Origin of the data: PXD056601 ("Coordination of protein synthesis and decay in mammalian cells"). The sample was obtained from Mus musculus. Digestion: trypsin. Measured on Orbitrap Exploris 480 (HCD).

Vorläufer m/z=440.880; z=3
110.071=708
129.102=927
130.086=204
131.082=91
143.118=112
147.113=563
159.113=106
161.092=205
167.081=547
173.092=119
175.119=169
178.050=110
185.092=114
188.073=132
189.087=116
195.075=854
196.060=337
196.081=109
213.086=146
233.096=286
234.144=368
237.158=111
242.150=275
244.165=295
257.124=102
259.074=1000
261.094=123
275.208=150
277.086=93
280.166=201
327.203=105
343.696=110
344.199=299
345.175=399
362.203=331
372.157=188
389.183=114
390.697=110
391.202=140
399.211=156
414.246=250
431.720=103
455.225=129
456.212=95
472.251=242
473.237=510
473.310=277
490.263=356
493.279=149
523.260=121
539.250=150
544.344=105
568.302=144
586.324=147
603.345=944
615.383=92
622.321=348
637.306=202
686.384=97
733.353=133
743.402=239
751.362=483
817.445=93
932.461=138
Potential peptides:
* TSAEDSDAAPTKK [90%]
PTMs: none
Intensity explained: 18%
Backbone bonds with an ion: 8 of 12
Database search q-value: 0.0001
Species: Mus musculus
Neutral mass: 1319.618 Da
Interpreted peaks:
110.071=708 none
129.102=927 y1-H2O
130.086=204 y1-NH3
131.082=91 none
143.118=112 none
147.113=563 y1
159.113=106 none
161.092=205 a2
167.081=547 none
173.092=119 none
175.119=169 none
178.050=110 none
185.092=114 none
188.073=132 none
189.087=116 b2
195.075=854 none
196.060=337 none
196.081=109 none
213.086=146 none
233.096=286 none
234.144=368 none
237.158=111 y4++
242.150=275 none
244.165=295 none
257.124=102 none
259.074=1000 none
261.094=123 none
275.208=150 y2
277.086=93 none
280.166=201 none
327.203=105 none
343.696=110 none
344.199=299 none
345.175=399 none
362.203=331 none
372.157=188 none
389.183=114 none
390.697=110 none
391.202=140 none
399.211=156 none
414.246=250 none
431.720=103 none
455.225=129 none
456.212=95 none
472.251=242 none
473.237=510 none
473.310=277 y4
490.263=356 none
493.279=149 none
523.260=121 none
539.250=150 none
544.344=105 y5
568.302=144 none
586.324=147 none
603.345=944 none
615.383=92 y6
622.321=348 none
637.306=202 none
686.384=97 none
733.353=133 none
743.402=239 none
751.362=483 none
817.445=93 y8
932.461=138 y9